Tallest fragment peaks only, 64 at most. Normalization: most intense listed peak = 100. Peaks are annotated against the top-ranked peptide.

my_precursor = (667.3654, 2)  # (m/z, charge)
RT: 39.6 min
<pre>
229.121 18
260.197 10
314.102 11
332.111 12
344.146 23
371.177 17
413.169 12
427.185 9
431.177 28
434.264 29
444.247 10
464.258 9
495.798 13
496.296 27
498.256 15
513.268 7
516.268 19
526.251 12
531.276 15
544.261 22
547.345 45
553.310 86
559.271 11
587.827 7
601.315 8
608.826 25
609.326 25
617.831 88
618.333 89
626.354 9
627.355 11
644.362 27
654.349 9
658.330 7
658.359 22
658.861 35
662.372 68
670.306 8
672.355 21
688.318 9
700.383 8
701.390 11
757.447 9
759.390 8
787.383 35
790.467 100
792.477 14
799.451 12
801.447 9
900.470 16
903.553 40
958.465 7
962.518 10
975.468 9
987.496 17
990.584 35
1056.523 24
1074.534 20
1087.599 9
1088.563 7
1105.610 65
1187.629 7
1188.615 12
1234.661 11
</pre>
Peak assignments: 260.197: y2 +IK | 434.264: y4 +SS | 547.345: y5 +L | 662.372: y6 +D | 790.467: y7 +K | 903.553: y8 +L | 990.584: y9 +S | 495.798: y9 2+ | 1105.610: y10 +D | 553.310: y10 2+ | 1234.661: y11 +E | 617.831: y11 2+ | 229.121: b2 +VE | 344.146: b3 +D | 431.177: b4 +S | 544.261: b5 +L | 672.355: b6 +K | 787.383: b7 +D | 900.470: b8 +L | 987.496: b9 +S | 1074.534: b10 +S | 1187.629: b11 +I | 644.362: y6-H2O | 1087.599: y10-H2O | 608.826: y11-H2O 2+ | 413.169: b4-H2O | 526.251: b5-H2O | 654.349: b6-H2O | 1056.523: b10-H2O | 516.268: a5 | 759.390: a7 | 658.359: p-H2O 2+ | 332.111: int. EDS | 444.247: int. DSLK | 609.326: y11-H2O 2+ isotope | 618.333: y11 2+ isotope | 658.861: p-H2O 2+ isotope
Peptide: VEDSLKDLSSIK, 65%; else VEDSIKDLSSIK, 35%
Likely interfering peptide: C(+57.02)PLYVVHVMSK (2+, m/z 666.85): 371.177: b3 | 464.258: y4 | 601.315: y5 | 700.383: y6 | 799.451: y7 | 962.518: y8

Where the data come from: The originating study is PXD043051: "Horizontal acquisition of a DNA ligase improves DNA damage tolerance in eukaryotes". Sample from Adineta vaga. Conditions of this sample: material: whole animal soluble protein extract. The sample was digested using trypsin. The instrument was timsTOF Pro.